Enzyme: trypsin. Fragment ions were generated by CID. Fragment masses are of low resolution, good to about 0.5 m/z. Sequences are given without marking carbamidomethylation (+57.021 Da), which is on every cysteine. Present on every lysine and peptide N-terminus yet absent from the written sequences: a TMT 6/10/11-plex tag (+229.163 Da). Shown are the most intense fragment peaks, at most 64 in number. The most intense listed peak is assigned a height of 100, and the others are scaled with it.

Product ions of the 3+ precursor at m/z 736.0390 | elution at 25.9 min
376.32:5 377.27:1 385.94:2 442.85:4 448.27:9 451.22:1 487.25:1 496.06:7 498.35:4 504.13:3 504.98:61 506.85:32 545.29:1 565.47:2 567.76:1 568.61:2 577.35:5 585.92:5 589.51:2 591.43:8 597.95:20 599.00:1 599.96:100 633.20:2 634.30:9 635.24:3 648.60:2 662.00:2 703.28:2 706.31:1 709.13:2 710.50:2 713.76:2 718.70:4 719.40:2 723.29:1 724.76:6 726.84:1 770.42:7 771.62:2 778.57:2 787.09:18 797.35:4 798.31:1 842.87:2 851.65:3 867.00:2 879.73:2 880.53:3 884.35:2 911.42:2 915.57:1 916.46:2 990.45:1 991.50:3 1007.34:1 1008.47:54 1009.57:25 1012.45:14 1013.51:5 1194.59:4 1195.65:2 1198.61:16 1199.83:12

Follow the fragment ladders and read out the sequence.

The precursor at m/z 736.0390 with charge 3+ has a neutral mass of 2205.095 Da.

y series from the C-terminal end, starting value H2O + H+ (19.018):
y1 376.32: +357.30 = K(+229.16)
y3 634.30: +257.98 = a gap consistent with E + E
y4 797.35: +163.05 = Y
y5 911.42: +114.07 = N
y6 1008.47: +97.05 = P
y7 1194.59: +186.12 = W
Taking the last y ion from MH+ leaves 1011.51 = an unread stretch

The b ions, taken from the N-terminus, build up from a proton (1.007):
b2 448.27: +447.26 = a mass that would fit A + F, or A + M(+15.99), or M + S, after taking off the terminal +229.16
b(n) 770.42: +322.15 = an unread stretch
b(n) 884.35: +113.93 = N
b(n) 1012.45: +128.10 = Q
b(n) 1198.61: +186.16 = W

Partial sequence: (447.26 Da)(322.15 Da)NQWPNY(257.98 Da)K.

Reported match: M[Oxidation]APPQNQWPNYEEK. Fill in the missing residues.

[TMT6plex]-M[Oxidation]A accounts for the 447.26 gap (calc. 447.235).
PPQ accounts for the 322.15 gap (calc. 322.164).
EE accounts for the 257.98 gap (calc. 258.085).
Peptide mass: 2205.093 Da (calculated).

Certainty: 0.99
Fragment ions:
y1: 376.32
y3: 634.30
y4: 797.35
y5: 911.42
y6: 1008.47
y6^2: 504.98
y7: 1194.59
y7^2: 597.95
y8^2: 662.00
b2: 448.27
b5: 770.42
b6: 884.35
b7: 1012.45
b7^2: 506.85
b8: 1198.61
b8^2: 599.96
b11^2: 787.09
y6-NH3: 991.50
y3 13C: 635.24
y4 13C: 798.31
y6 13C: 1009.57
b7 13C: 1013.51
y7 13C: 1195.65